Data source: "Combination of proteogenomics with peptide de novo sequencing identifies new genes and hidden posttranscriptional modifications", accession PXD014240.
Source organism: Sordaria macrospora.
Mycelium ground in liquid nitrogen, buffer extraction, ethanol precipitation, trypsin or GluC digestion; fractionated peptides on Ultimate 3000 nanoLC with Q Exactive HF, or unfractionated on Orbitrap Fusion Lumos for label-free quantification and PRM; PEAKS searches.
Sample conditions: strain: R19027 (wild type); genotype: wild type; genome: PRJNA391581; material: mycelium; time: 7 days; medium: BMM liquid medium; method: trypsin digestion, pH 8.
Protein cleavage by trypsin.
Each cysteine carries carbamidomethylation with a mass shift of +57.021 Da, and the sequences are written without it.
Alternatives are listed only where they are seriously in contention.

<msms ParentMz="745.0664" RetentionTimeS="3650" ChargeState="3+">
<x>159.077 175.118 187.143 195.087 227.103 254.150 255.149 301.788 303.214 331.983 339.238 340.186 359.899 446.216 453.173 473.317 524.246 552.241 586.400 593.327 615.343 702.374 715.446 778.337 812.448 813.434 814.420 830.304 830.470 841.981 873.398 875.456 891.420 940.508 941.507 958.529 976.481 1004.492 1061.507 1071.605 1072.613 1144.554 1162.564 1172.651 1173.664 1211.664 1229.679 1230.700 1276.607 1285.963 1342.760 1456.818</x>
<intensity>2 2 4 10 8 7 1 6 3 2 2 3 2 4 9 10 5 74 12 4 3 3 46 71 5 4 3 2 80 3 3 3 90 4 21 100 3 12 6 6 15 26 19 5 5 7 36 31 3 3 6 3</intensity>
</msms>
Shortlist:
1. HGEEVPELLGTIQN[Deamidated]ELGIRK (prob. 98%)
Monoisotopic mass: 2232.1750 Da | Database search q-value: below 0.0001 | Protein match: Formate dehydrogenase (SMACR_02657, A0A8S9A2M9) | Location: 87-106 | Measured neutral mass: 2232.177 Da | Residues the ladder does not order: H1-G2, P6-E7, G17-I18, R19-K20
Annotated peaks: 303.214 y2 +RK, 473.317 y4 +GI, 586.400 y5 +L, 715.446 y6 +E, 830.470 y7 +N[Deamidated], 958.529 y8 +Q, 1071.605 y9 +I, 1172.651 y10 +T, 1229.679 y11 +G, 615.343 y11^2+, 1342.760 y12 +L, 195.087 b2 +HG, 453.173 b4 +EE, 552.241 b5 +V, 778.337 b7 +PE, 891.420 b8 +L, 446.216 b8^2+, 1004.492 b9 +L, 1061.507 b10 +G, 1162.564 b11 +T, 702.374 b13^2+ +IQ, 812.448 y7-18, 813.434 y7-17, 940.508 y8-18, 941.507 y8-17, 1211.664 y11-18, 873.398 b8-18, 1144.554 b11-18, 524.246 a5, 159.077 int GT, 227.103 int PE, 340.186 int PEL, 1173.664 y10 isotope